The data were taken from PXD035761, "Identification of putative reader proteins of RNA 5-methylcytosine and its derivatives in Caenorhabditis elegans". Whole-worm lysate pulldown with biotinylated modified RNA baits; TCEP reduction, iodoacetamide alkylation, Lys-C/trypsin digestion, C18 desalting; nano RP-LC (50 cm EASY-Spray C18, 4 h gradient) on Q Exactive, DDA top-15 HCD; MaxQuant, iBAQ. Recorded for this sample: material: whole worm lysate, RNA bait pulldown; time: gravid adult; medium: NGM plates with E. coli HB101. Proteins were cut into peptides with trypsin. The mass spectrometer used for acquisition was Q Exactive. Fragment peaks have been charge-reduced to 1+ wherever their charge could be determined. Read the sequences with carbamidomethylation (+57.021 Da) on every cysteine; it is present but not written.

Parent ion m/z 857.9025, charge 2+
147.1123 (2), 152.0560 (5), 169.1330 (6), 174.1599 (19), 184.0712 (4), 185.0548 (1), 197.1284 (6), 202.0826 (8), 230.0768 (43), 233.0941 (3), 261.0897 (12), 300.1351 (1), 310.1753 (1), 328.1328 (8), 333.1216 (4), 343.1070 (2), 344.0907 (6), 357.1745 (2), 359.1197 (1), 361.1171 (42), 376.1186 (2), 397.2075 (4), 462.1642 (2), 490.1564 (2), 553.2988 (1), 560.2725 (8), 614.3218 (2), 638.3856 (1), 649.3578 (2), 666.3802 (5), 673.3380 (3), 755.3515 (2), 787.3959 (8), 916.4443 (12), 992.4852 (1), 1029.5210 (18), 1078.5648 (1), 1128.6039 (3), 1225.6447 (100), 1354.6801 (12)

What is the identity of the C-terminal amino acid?
K (lysine).

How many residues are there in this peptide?
A total of 14 residues.

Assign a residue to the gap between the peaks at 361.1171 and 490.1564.
A residue mass of 129.0426, that of glutamate (E), matches the observed gap of 129.0393.

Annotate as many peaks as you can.
147.1123 is y1 +K | 310.1753 is y2 +Y | 397.2075 is y3 +S | 560.2725 is y4 +Y | 787.3959 is y6 +NL | 916.4443 is y7 +E | 1029.5210 is y8 +L | 1128.6039 is y9 +V | 1225.6447 is y10 +P | 1354.6801 is y11 +E | 230.0768 is b2 +ND | 361.1171 is b3 +M | 490.1564 is b4 +E | 343.1070 is b3-18 | 344.0907 is b3-17 | 202.0826 is a2 | 333.1216 is a3 | 462.1642 is a4 | 169.1330 is internal PV-28 | 197.1284 is internal PV | 233.0941 is internal ME-28 | 261.0897 is internal ME | 357.1745 is internal LEN | 376.1186 is internal DME | 553.2988 is internal PVLEN | 666.3802 is internal PVLENL

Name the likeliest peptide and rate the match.
NDMEPVLENLYSYK, 99%

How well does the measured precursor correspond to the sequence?
Expected m/z 857.9033; deviation -0.9 ppm.

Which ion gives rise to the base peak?
The annotation at m/z 1225.6447 is y10, which stands for the last 10 residues (PVLENLYSYK), charge 1+.

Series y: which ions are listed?
y1, y2, y3, y4, y6, y7, y8, y9, y10 and y11.